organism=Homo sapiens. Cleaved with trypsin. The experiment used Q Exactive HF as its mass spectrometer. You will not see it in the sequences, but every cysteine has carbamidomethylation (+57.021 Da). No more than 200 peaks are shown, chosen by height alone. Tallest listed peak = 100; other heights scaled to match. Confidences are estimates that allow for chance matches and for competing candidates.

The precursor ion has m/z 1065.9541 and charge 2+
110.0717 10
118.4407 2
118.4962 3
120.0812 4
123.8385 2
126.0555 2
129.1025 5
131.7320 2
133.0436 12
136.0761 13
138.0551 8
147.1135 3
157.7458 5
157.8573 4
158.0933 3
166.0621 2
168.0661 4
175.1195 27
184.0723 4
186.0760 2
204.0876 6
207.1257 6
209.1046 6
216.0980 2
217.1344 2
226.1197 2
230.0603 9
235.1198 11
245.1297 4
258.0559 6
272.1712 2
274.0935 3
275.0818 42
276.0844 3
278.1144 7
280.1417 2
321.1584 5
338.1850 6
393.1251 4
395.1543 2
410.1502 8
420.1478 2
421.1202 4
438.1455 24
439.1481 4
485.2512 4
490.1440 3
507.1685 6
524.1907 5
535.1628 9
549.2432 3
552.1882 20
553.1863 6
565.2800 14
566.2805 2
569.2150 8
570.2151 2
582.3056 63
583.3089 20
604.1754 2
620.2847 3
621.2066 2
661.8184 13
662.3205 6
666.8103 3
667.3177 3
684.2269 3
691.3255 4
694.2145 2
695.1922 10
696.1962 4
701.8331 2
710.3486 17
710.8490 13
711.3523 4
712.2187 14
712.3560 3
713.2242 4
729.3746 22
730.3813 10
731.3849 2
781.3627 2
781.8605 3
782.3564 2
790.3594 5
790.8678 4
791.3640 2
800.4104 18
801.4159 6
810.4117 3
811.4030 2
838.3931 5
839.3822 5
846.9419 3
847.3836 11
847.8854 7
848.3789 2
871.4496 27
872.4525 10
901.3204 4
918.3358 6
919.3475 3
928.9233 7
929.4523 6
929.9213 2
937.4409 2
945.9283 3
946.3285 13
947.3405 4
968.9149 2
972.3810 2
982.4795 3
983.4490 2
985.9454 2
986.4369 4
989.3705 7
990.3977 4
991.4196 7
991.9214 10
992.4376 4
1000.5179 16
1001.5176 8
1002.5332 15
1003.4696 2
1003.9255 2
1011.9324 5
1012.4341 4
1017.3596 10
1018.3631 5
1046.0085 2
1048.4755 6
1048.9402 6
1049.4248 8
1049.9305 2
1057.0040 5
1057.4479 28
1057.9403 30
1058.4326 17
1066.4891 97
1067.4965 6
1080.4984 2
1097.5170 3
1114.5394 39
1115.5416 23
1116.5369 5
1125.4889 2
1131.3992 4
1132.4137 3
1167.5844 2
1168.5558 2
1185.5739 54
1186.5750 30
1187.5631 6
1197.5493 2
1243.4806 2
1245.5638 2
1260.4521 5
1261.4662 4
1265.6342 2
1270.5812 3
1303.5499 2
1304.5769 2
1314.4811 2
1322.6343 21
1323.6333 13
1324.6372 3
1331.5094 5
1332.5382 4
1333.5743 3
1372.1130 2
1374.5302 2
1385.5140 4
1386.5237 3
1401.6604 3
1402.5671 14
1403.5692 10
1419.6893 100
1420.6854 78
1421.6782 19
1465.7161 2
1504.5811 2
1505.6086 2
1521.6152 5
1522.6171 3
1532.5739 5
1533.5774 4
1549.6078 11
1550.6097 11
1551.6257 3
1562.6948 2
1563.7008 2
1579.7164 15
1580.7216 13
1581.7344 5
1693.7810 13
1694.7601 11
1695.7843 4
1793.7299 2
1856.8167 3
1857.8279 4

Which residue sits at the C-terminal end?
Arginine [R].

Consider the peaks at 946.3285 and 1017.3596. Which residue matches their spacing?
The gap comes to 71.0311. The residue that fits is alanine (A), residue mass 71.0371.

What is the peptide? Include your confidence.
1) CNYNCPHANEAAFPFYR [firm, 99%]

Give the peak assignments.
{"1419.6893": "y12", "1420.6854": "y12 M+1", "582.3056": "y4", "1185.5739": "y10", "275.0818": "b2", "1114.5394": "y9", "1057.9403": "precursor-NH3(2+) M+1", "1186.5750": "y10 M+1", "1057.4479": "precursor-NH3(2+)", "175.1195": "y1", "871.4496": "y7", "438.1455": "b3", "1115.5416": "y9 M+1", "729.3746": "y5", "1322.6343": "y11", "552.1882": "b4", "583.3089": "y4 M+1", "1421.6782": "y12 M+2", "800.4104": "y6", "1058.4326": "precursor-NH3(2+) M+2", "710.3486": "y12(2+)", "1579.7164": "y13", "712.2187": "b5", "565.2800": "y4-NH3", "1323.6333": "y11 M+1", "710.8490": "y12(2+) M+1", "946.3285": "b7", "661.8184": "y11(2+)", "136.0761": "immonium Y", "1580.7216": "y13 M+1", "1693.7810": "y14", "133.0436": "a1", "1549.6078": "b13", "847.3836": "y14(2+)", "235.1198": "internal PH", "1550.6097": "b13 M+1", "695.1922": "b5-NH3", "872.4525": "y7 M+1", "730.3813": "y5 M+1", "1017.3596": "b8", "110.0717": "immonium H", "535.1628": "b4-NH3", "410.1502": "a3", "847.8854": "y14(2+) M+1", "989.3705": "a8", "928.9233": "y15(2+)", "278.1144": "internal NY", "662.3205": "y11(2+) M+1", "801.4159": "y6 M+1", "918.3358": "a7", "207.1257": "internal PH-CO", "209.1046": "internal HA", "553.1863": "b4 M+1", "258.0559": "b2-NH3", "338.1850": "y2", "1331.5094": "b11", "1532.5739": "b13-NH3", "1018.3631": "b8 M+1", "1260.4521": "b10", "790.3594": "y13(2+)", "524.1907": "a4", "1581.7344": "y13 M+2", "1116.5369": "y9 M+2", "321.1584": "y2-NH3", "1131.3992": "b9", "790.8678": "y13(2+) M+1", "713.2242": "b5 M+1", "1385.5140": "b12-NH3", "120.0812": "immonium F", "696.1962": "b5-NH3 M+1", "485.2512": "y3", "439.1481": "b3 M+1", "1261.4662": "b10 M+1", "421.1202": "b3-NH3", "711.3523": "y12(2+) M+2", "245.1297": "internal FP", "1857.8279": "y15 M+1", "1533.5774": "b13-NH3 M+1", "919.3475": "a7 M+1", "1551.6257": "b13 M+2", "1386.5237": "b12-NH3 M+1", "982.4795": "y8-H2O", "620.2847": "internal PHANEA", "1097.5170": "y9-NH3", "1401.6604": "y12-H2O", "276.0844": "b2 M+1", "1324.6372": "y11 M+2", "158.0933": "y1-NH3", "549.2432": "internal PHANE", "684.2269": "a5", "781.8605": "y13-NH3(2+)", "1856.8167": "y15", "781.3627": "y13-H2O(2+)", "566.2805": "y4-NH3 M+1", "1793.7299": "b15", "217.1344": "internal FP-CO", "1563.7008": "y13-NH3 M+1", "985.9454": "y16(2+)", "791.3640": "y13(2+) M+2", "395.1543": "internal CPH", "1314.4811": "b11-NH3", "1168.5558": "y10-NH3", "782.3564": "y13-NH3(2+) M+1", "1562.6948": "y13-NH3", "694.2145": "b5-H2O", "701.8331": "y12-NH3(2+)", "731.3849": "y5 M+2"}

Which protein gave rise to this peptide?
CCN family member 1 (CCN1, O00622), residues 355 to 371.

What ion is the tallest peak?
You are looking at y12 at m/z 1419.6893, which corresponds to the last 12 residues (PHANEAAFPFYR), charge 1+.

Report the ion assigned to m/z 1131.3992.
The identity of the m/z 1131.3992 peak is b9: the first 9 residues (CNYNCPHAN), charge 1+.